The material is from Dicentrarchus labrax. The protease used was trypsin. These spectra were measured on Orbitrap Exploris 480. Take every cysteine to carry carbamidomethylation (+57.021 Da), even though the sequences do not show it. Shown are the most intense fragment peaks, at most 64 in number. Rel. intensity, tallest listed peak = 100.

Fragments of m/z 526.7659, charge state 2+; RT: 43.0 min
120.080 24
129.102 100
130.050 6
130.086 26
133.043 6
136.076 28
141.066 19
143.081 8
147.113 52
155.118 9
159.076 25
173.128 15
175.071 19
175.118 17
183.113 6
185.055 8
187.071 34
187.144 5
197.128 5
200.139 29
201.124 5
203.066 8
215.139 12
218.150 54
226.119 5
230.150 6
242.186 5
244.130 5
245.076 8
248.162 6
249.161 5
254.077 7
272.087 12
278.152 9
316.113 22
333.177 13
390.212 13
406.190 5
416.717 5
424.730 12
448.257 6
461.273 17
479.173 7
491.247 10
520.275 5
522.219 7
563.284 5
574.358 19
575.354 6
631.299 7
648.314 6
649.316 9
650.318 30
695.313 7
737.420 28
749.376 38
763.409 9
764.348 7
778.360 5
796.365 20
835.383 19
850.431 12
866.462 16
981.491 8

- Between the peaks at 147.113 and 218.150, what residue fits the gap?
  The residue mass of alanine (A) is 71.037, which matches the gap of 71.037.

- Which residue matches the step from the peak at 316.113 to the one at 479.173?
  Observed 163.060, residue mass 163.063, matched to tyrosine (Y).

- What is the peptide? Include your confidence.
  ADEYLKDAK (prob. 0.99)

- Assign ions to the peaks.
  129.102 is y1-H2O | 130.086 is y1-NH3 | 136.076 is Y immonium | 147.113 is y1 | 159.076 is a2 | 187.071 is b2 | 200.139 is y2-H2O | 201.124 is y2-NH3 | 218.150 is y2 | 242.186 is internal LK | 244.130 is internal KD | 245.076 is internal DE | 316.113 is b3 | 333.177 is y3 | 424.730 is y7-H2O^2 | 461.273 is y4 | 479.173 is b4 | 491.247 is y8^2 | 520.275 is internal YLKD | 574.358 is y5 | 737.420 is y6 | 835.383 is b7 | 866.462 is y7 | 981.491 is y8